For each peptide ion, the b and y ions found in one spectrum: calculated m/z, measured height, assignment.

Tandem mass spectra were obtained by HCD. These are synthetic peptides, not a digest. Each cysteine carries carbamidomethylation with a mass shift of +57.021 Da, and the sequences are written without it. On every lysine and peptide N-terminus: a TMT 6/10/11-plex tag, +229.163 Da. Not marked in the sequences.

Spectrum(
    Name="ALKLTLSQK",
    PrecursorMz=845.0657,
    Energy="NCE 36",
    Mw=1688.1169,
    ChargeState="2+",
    mz=np.array([301.207, 376.276, 414.291, 442.820, 493.344, 504.334, 549.886, 591.366, 593.402, 638.424, 657.431, 694.966, 704.450, 771.549, 805.498, 884.633, 918.582, 985.681, 1098.765, 1185.797, 1275.840, 1313.856, 1388.924]),
    h=np.array([60.0, 76.0, 43.0, 3.0, 10.0, 33.0, 8.0, 71.0, 6.0, 25.0, 9.0, 48.0, 40.0, 100.0, 67.0, 60.0, 64.0, 54.0, 48.0, 29.0, 30.0, 23.0, 22.0]),
    ion=["b1", "y1", "b2", "b4 2+", "b5 2+", "y2", "b6 2+", "y3", "b7 2+", "y7 2+", "b8 2+", "y8 2+", "y4", "b3", "y5", "b4", "y6", "b5", "b6", "b7", "y7", "b8", "y8"]
)

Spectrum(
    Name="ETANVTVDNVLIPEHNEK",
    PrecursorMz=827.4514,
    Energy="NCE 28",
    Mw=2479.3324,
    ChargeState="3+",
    mz=np.array([359.213, 376.276, 378.714, 443.235, 460.260, 491.761, 505.318, 531.298, 548.303, 604.845, 619.361, 645.341, 654.380, 711.401, 744.409, 756.420, 845.457, 885.463, 944.525, 982.516, 1059.552, 1095.600, 1173.595, 1208.684, 1272.663, 1385.747, 1498.831]),
    h=np.array([2.1, 7.4, 22.3, 3.2, 1.1, 100.0, 5.3, 3.2, 17.0, 5.3, 12.8, 6.4, 1.1, 3.2, 21.3, 8.5, 12.8, 3.2, 7.4, 94.7, 7.4, 8.5, 8.5, 6.4, 6.4, 8.5, 7.4]),
    ion=["b1", "y1", "y4 2+", "y5 2+", "b2", "y6 2+", "y2", "b3", "y7 2+", "y8 2+", "y3", "b4", "y9 2+", "y10 2+", "b5", "y4", "b6", "y5", "b7", "y6", "b8", "y7", "b9", "y8", "b10", "b11", "b12"]
)

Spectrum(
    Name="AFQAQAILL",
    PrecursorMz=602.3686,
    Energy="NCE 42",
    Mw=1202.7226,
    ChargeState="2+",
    mz=np.array([132.102, 245.186, 301.207, 448.276, 576.334, 647.371, 775.430, 846.467, 959.551]),
    h=np.array([3.0, 17.0, 16.0, 35.0, 100.0, 68.0, 79.0, 55.0, 4.0]),
    ion=["y1", "y2", "b1", "b2", "b3", "b4", "b5", "b6", "b7"]
)

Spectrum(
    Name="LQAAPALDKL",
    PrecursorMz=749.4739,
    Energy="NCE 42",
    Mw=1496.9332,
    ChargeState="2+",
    mz=np.array([343.254, 471.313, 489.360, 542.350, 604.387, 613.387, 683.927, 710.440, 717.471, 781.477, 788.508, 885.561, 894.561, 956.598, 1009.588, 1027.635, 1155.693]),
    h=np.array([78.0, 100.0, 90.0, 83.0, 18.0, 58.0, 1.0, 5.0, 10.0, 9.0, 6.0, 45.0, 4.0, 10.0, 9.0, 8.0, 4.0]),
    ion=["b1", "b2", "y2", "b3", "y3", "b4", "b9 2+", "b5", "y4", "b6", "y5", "y6", "b7", "y7", "b8", "y8", "y9"]
)

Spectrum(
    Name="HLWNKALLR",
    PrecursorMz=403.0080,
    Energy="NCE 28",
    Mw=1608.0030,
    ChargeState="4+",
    mz=np.array([175.119, 184.118, 240.660, 288.203, 333.700, 367.229, 377.240, 379.903, 390.721, 401.287, 403.582, 414.934, 415.295, 472.324, 480.313, 565.356, 621.898]),
    h=np.array([6.0, 6.0, 2.0, 4.0, 13.0, 47.0, 1.0, 18.0, 10.0, 6.0, 8.0, 1.0, 22.0, 100.0, 25.0, 30.0, 2.0]),
    ion=["y1", "b1 2+", "b2 2+", "y2", "b3 2+", "b1", "y7 3+", "b5 3+", "b4 2+", "y3", "b6 3+", "y8 3+", "y5 2+", "y4", "b2", "y7 2+", "y8 2+"]
)

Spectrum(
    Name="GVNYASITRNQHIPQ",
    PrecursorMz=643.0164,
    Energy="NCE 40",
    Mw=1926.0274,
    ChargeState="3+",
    mz=np.array([147.076, 244.129, 287.192, 357.213, 386.260, 500.303, 596.338, 653.359, 663.366, 717.389, 734.403, 785.918, 821.435, 934.520, 1035.567, 1305.711, 1433.770]),
    h=np.array([40.0, 100.0, 6.0, 1.0, 6.0, 14.0, 6.0, 9.0, 8.0, 27.0, 7.0, 23.0, 6.0, 3.0, 2.0, 1.0, 2.0]),
    ion=["y1", "y2", "b1", "y3", "b2", "b3", "b9 2+", "b10 2+", "b4", "b11 2+", "b5", "b12 2+", "b6", "b7", "b8", "b10", "b11"]
)

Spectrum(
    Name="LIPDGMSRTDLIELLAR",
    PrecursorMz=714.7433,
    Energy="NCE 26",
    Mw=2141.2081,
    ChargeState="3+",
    mz=np.array([175.119, 343.254, 456.338, 472.324, 658.348, 668.418, 737.906, 827.535, 835.953, 843.946, 892.495, 900.488, 949.037, 984.555]),
    h=np.array([15.4, 15.4, 15.4, 7.7, 23.1, 46.1, 100.0, 15.4, 15.4, 15.4, 7.7, 7.7, 7.7, 7.7]),
    ion=["y1", "b1", "b2", "y4", "b10 2+", "b4", "y13 2+", "y7", "b13 2+", "y15 2+", "b14 2+", "y16 2+", "b15 2+", "b16 2+"]
)